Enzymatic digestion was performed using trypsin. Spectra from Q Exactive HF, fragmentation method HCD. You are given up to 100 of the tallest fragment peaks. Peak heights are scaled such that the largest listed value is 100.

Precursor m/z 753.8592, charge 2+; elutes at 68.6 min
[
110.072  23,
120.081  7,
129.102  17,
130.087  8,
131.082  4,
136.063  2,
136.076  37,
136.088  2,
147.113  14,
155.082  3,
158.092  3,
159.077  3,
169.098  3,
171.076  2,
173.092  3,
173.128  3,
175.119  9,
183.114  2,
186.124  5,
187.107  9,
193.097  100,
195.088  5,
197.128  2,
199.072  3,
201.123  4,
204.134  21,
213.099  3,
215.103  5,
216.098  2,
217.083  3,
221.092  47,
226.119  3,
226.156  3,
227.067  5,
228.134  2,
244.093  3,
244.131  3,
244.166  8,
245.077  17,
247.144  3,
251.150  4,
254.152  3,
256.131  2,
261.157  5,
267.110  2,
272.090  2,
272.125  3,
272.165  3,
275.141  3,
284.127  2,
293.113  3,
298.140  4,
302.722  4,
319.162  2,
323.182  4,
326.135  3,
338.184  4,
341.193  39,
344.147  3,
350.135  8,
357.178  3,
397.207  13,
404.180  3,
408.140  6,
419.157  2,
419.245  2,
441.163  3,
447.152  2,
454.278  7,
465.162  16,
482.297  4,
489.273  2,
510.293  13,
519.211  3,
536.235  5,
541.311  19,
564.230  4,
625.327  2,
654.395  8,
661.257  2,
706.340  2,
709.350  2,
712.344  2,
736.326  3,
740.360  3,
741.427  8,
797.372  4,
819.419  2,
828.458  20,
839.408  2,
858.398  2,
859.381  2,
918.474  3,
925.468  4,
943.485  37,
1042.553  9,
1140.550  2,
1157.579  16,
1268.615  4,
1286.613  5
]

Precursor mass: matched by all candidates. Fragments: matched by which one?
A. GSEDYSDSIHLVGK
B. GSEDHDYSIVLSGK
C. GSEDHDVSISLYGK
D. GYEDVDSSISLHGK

Choice D, GYEDVDSSISLHGK.

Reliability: almost certain, 99%
Fragment annotation: 110.072 -> imm(H), 129.102 -> y1-H2O, 130.087 -> y1-NH3, 136.076 -> imm(Y), 147.113 -> y1, 173.128 -> internal SI-CO, 183.114 -> internal SI-H2O, 186.124 -> y2-H2O, 187.107 -> y2-NH3, 193.097 -> a2, 195.088 -> internal HG, 201.123 -> internal SI, 204.134 -> y2, 215.103 -> internal DV, 217.083 -> internal ED-CO, 221.092 -> b2, 227.067 -> internal ED-H2O, 245.077 -> internal ED, 251.150 -> internal LH, 293.113 -> internal YE, 323.182 -> y3-H2O, 326.135 -> internal EDV-H2O, 338.184 -> internal SLH, 341.193 -> y3, 344.147 -> internal EDV, 350.135 -> b3, 408.140 -> internal YED, 447.152 -> b4-H2O, 454.278 -> y4, 465.162 -> b4, 536.235 -> a5, 541.311 -> y5, 564.230 -> b5, 654.395 -> y6, 741.427 -> y7, 828.458 -> y8, 925.468 -> y9-H2O, 943.485 -> y9, 1042.553 -> y10, 1140.550 -> y11-NH3, 1157.579 -> y11, 1268.615 -> y12-H2O, 1286.613 -> y12